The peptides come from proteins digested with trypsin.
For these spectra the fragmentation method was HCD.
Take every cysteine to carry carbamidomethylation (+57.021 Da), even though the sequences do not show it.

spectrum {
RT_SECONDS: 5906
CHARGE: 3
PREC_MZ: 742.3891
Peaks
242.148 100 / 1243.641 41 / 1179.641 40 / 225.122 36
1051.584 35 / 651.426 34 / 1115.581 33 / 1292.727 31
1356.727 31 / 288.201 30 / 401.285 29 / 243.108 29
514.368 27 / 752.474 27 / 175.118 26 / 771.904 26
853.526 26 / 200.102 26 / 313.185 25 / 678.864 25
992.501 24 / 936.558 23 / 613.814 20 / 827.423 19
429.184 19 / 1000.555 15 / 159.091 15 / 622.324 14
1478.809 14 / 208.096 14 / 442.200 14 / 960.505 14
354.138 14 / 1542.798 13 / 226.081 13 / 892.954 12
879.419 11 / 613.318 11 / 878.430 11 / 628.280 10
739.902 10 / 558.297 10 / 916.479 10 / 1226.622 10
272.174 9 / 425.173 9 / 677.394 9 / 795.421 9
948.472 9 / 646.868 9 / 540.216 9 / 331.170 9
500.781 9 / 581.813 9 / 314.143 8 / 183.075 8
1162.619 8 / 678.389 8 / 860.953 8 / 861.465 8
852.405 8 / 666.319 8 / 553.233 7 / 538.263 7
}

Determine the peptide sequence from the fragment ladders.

Precursor (3+) at m/z 742.3891: neutral mass 2224.145 Da.

y fragments, read from the C-terminus, starting with one water and one proton (19.018):
y1 175.118: +156.100 = R
y2 288.201: +113.083 = L/I
y3 401.285: +113.084 = L/I
y4 514.368: +113.083 = L/I
y5 651.426: +137.058 = H
y6 752.474: +101.048 = T
y7 853.526: +101.052 = T
y8 1000.555: +147.029 = M(+15.99)
y9 1115.581: +115.026 = D
y10 1243.641: +128.060 = Q
y11 1356.727: +113.086 = L/I
y12 1542.798: +186.071 = W
From: last y ion; to: whole peptide (MH+); difference: 682.35 = residues not identified by this step

b ladder as read from the N-terminus, with a proton (1.007) as the base:
b2 242.148: +241.141 = perhaps L/I + Q (order unknown)
b3 313.185: +71.037 = A

Across the two ladders, b 313.185 to the complement of y 1542.798: 370.18 = residues not identified by this step

So far the sequence reads [241.141 Da]A[370.18 Da]WLQDM[Oxidation]TTHLLLR, with masses in place of the unread parts. Read L as L or I.

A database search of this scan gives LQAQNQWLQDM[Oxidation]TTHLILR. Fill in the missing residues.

241.141 = LQ (calculated 241.143)
370.18 = QNQ (calculated 370.160)
Whole peptide: calculated 2224.142 Da, measured 2224.145.

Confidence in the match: very high, 99%
Assigned peaks: 159.091 immonium W, 175.118 y1, 200.102 int(QA), 225.122 b2-NH3, 242.148 b2, 243.108 int(QN), 288.201 y2, 313.185 b3, 314.143 int(AQN), 401.285 y3, 429.184 int(NQW), 442.200 int(QAQN), 500.781 y8++, 514.368 y4, 538.263 b5-NH3, 558.297 y9++, 613.318 y10-H2O++, 613.814 y10-NH3++, 622.324 y10++, 646.868 y11-CH4SO++, 651.426 y5, 666.319 b6-NH3, 678.864 y11++, 739.902 y12-CH4SO++, 752.474 y6, 771.904 y12++, 827.423 y13-NH3++, 853.526 y7, 860.953 y14-CH4SO++, 892.954 y14++, 936.558 y8-CH4SO, 948.472 y15-NH3++, 960.505 y16-CH4SO++, 992.501 y16++, 1000.555 y8, 1051.584 y9-CH4SO, 1115.581 y9, 1179.641 y10-CH4SO, 1226.622 y10-NH3, 1243.641 y10, 1292.727 y11-CH4SO, 1356.727 y11, 1478.809 y12-CH4SO, 1542.798 y12